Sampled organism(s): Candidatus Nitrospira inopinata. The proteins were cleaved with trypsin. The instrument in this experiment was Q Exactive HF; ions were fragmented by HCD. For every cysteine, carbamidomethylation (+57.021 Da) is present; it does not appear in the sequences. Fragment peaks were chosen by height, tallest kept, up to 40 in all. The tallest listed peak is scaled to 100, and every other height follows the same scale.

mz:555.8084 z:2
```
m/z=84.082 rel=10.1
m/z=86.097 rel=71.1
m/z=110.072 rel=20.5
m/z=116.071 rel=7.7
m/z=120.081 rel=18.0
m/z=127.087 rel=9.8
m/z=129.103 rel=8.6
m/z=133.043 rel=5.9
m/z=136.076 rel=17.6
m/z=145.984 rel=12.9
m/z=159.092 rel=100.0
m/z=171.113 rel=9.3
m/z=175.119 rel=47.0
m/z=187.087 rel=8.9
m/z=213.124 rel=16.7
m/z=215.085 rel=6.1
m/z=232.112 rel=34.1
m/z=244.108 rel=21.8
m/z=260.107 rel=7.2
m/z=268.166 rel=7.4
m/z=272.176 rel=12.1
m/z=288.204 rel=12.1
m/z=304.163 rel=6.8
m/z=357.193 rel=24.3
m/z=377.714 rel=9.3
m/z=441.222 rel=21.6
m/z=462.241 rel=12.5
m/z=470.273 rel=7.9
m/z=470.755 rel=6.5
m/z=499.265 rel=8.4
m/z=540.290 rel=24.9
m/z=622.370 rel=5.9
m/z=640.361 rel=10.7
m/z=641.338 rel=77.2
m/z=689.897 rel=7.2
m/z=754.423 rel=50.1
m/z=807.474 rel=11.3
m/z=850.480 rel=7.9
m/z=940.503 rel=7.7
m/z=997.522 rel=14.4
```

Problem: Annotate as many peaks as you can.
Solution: 175.12 -> y(1) +R; 304.16 -> y(2) +E; 441.22 -> y(3) +H; 540.29 -> y(4) +V; 641.34 -> y(5) +T; 754.42 -> y(6) +L; 377.71 -> y(6)^2; 940.50 -> y(7) +W; 470.76 -> y(7)^2; 997.52 -> y(8) +G; 499.27 -> y(8)^2; 171.11 -> b(2) +LG; 357.19 -> b(3) +W; 470.27 -> b(4) +L; 462.24 -> y(7)-17^2; 244.11 -> internal GW; 86.10 -> L/I immonium; 110.07 -> H immonium; 159.09 -> W immonium

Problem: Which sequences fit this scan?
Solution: LGWLTVHER (99%)

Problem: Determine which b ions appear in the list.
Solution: b2, b3 and b4.

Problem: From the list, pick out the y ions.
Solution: y1, y2, y3, y4, y5, y6, y7 and y8.

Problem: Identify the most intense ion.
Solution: m/z 159.092, ion W immonium, the immonium ion of tryptophan.